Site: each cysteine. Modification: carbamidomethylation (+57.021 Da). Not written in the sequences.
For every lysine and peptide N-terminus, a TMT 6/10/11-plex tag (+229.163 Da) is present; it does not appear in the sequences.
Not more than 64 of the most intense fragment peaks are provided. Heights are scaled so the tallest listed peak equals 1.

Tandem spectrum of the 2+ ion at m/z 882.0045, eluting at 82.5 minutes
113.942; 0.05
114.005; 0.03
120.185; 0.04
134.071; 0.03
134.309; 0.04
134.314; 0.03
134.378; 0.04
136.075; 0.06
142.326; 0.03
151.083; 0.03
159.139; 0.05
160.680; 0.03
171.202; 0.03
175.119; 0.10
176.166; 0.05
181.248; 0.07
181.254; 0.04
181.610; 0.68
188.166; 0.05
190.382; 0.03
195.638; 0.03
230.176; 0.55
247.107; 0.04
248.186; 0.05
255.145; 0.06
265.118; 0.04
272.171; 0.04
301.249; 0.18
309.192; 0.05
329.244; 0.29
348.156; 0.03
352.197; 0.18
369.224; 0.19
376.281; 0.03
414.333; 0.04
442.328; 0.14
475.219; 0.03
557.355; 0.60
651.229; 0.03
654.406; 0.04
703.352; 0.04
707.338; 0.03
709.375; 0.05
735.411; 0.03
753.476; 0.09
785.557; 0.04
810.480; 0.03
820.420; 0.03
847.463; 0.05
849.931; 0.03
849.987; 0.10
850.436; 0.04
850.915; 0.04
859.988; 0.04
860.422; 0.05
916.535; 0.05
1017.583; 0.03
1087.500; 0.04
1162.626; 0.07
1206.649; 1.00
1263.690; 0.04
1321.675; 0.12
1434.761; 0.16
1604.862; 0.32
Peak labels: 175.119 (y1 +R), 272.171 (y2 +P), 369.224 (y3 +P), 847.463 (y7), 1206.649 (y10 +PVY), 1321.675 (y11 +D), 1434.761 (y12 +L), 329.244 (b1 +V), 442.328 (b2 +L), 557.355 (b3 +D), 654.406 (b4 +P), 753.476 (b5 +V), 916.535 (b6 +Y), 1017.583 (b7 +T), 255.145 (y2-17), 352.197 (y3-17), 709.375 (y12-17^2+), 1162.626 (b8-18), 1263.690 (b9-18), 301.249 (a1), 414.333 (a2), 247.107 (YT-18 internal), 265.118 (YT internal), 475.219 (DPVY internal), 136.075 (imm(Y))
Likeliest peptide: VLDPVYTYTLPPR (prob. 0.99)
Modifications: only the fixed ones; Chemical formula: C81[13C]4H132N17[15N]O22; Monoisotopic mass: 1761.9868 Da; Precursor error: +4.3 ppm; Protein: NADPH-dependent aldehyde reductase YqhD (yqhD, Q46856); Protein positions: 174-186; Specificity: one end was not made by the enzyme

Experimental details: This one is from Escherichia coli. Experimental condition: strain: DH5-alpha; material: cell lysate digest; medium: LB broth. The proteins were cleaved with trypsin. Instrument = Orbitrap Fusion; fragmentation = HCD.